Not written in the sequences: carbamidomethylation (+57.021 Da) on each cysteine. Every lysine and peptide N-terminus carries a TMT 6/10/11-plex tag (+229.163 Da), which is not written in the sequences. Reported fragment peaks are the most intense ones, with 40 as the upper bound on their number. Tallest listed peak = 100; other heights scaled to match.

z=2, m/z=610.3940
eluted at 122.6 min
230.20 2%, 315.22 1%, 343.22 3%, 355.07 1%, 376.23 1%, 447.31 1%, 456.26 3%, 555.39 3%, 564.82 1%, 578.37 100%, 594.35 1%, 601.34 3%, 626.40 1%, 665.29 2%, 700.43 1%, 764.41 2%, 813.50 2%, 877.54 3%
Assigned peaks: 376.23 y1 | 447.31 y2 | 594.35 y3 | 665.29 y4 | 764.41 y5 | 877.54 y6 | 343.22 b1 | 456.26 b2 | 555.39 b3 | 626.40 b4 | 315.22 a1 | 601.34 precursor-H2O²⁺
Peptide candidates:
1. IIVAM(ox)AK: 90%
Mods: oxidation on M5 | Formula: C50[13C]8H104N10[15N]2O13S | Calculated monoisotopic mass: 1218.7776 Da | Precursor mass error: -3.4 ppm | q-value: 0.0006 | From protein: Enoyl-CoA hydratase, mitochondrial (Echs1, P14604) | Taxon: Rattus norvegicus | Measured neutral mass: 1218.773 Da

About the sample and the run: The sample originates from Rattus norvegicus. Recorded for this sample: strain: Han Wistar (RjHan:WI); time: 12 weeks on diet; diet: CDAA and CSAA animals mixed in one TMT plex. Cleaved with trypsin. For these measurements the instrument was Orbitrap Fusion Lumos and fragmentation was done by CID. Fragments were measured at unit resolution, so match them within 0.5 m/z.